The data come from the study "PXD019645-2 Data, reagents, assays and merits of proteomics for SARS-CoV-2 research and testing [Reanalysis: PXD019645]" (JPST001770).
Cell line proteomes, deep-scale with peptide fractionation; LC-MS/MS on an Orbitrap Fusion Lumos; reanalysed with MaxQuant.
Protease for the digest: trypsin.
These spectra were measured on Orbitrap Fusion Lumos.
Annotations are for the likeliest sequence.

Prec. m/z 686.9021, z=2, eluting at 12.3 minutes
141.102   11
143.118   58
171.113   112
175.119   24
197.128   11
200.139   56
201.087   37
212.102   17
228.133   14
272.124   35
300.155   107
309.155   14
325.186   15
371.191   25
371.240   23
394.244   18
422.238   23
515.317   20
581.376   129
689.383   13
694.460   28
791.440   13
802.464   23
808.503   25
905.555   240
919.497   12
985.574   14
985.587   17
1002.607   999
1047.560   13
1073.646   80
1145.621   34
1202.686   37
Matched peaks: 175.119 y1 | 371.240 y3 | 581.376 y5 | 694.460 y6 | 808.503 y7 | 905.555 y8 | 1002.607 y9 | 1073.646 y10 | 1202.686 y11 | 171.113 b2 | 300.155 b3 | 371.191 b4 | 985.587 y9-NH3 | 143.118 a2 | 197.128 internal PV | 200.139 internal NL-CO | 201.087 internal AE | 212.102 internal PN | 228.133 internal NL | 272.124 internal AEA | 309.155 internal PPN | 325.186 internal PNL | 422.238 internal PPNL
Assignment: VAEAPPNLPLPVR
Match confidence: 99%
Next best: none close
Modifications: none
Formula: C63H105N17O17
Bond coverage: 9 of 12
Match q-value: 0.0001
Precursor neutral mass: 1371.790 Da
Order not fixed by the main ion series: V1-A2, P9-L10, P11-V12